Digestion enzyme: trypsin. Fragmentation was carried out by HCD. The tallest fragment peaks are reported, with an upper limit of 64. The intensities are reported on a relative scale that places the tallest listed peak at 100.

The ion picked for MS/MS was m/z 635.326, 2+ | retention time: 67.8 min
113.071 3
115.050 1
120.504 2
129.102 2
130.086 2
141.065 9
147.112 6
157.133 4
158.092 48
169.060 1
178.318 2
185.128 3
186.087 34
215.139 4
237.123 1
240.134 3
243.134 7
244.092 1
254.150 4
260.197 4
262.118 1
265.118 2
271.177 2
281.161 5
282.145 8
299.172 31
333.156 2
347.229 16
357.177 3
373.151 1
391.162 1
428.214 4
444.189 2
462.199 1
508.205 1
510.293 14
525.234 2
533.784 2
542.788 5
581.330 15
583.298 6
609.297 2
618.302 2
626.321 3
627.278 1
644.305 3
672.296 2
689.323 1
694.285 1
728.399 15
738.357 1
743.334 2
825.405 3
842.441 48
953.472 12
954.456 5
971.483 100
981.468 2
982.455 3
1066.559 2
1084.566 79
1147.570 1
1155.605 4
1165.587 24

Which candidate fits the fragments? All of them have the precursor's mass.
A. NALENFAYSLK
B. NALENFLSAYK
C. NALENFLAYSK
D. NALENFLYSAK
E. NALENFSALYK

Result: A, NALENFAYSLK. Counting the matched b and y ions gives 15 for A, 12 for B, 12 for C, 12 for D and 12 for E.

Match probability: 0.99
Fragment ions: 129.102 = y1-H2O | 130.086 = y1-NH3 | 147.112 = y1 | 157.133 = int AL-CO | 158.092 = a2 | 169.060 = b2-NH3 | 185.128 = int AL | 186.087 = b2 | 215.139 = int LE-CO | 243.134 = int LE | 244.092 = int EN | 260.197 = y2 | 262.118 = int NF | 271.177 = a3 | 281.161 = b3-H2O | 282.145 = b3-NH3 | 299.172 = b3 | 333.156 = int NFA | 347.229 = y3 | 357.177 = int LEN | 373.151 = int ENF-H2O | 391.162 = int ENF | 428.214 = b4 | 462.199 = int ENFA | 510.293 = y4 | 525.234 = b5-NH3 | 533.784 = y9-H2O++ | 542.788 = y9++ | 581.330 = y5 | 626.321 = precursor-H2O++ | 672.296 = b6-NH3 | 689.323 = b6 | 728.399 = y6 | 743.334 = b7-NH3 | 842.441 = y7 | 953.472 = y8-H2O | 954.456 = y8-NH3 | 971.483 = y8 | 1066.559 = y9-H2O | 1084.566 = y9 | 1155.605 = y10